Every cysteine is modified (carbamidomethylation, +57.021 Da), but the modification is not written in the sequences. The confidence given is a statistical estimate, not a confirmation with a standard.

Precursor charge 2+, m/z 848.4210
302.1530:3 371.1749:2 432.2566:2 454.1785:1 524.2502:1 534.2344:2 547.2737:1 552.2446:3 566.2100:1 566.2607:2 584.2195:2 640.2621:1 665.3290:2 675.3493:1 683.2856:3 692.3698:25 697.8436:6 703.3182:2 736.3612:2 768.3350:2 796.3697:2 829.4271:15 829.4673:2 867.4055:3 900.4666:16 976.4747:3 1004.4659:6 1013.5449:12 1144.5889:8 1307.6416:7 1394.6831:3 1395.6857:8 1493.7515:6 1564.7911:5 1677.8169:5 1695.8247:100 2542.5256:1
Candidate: MAVSYMLAHPYGVTR, probability 0.99
Modifications: none; Elemental formula: C76H118N20O20S2; Theoretical neutral mass: 1694.8273 Da; Error: +0.1 ppm; Intensity explained: 88%; Bond coverage: 10 of 14; From protein: Alpha-amylase (amy2a, A0A8C9YQW6); Protein positions: 355-369; Observed mass: 1694.827 Da; Order taken from the database: P10-Y11, G12-R15
Annotation:
m/z 432.2566: y4
m/z 692.3698: y6 +PY
m/z 829.4271: y7 +H
m/z 900.4666: y8 +A
m/z 1013.5449: y9 +L
m/z 1144.5889: y10 +M
m/z 1307.6416: y11 +Y
m/z 1394.6831: y12 +S
m/z 697.8436: y12^2+
m/z 1493.7515: y13 +V
m/z 1564.7911: y14 +A
m/z 302.1530: b3 +MAV
m/z 552.2446: b5 +SY
m/z 683.2856: b6 +M
m/z 796.3697: b7 +L
m/z 867.4055: b8 +A
m/z 1004.4659: b9 +H
m/z 675.3493: y6-NH3
m/z 371.1749: b4-H2O
m/z 534.2344: b5-H2O
m/z 524.2502: a5
m/z 976.4747: a9
m/z 1695.8247: p

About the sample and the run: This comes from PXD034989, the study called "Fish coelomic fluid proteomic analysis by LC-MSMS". Protease: trypsin. Acquisition was done on timsTOF Pro.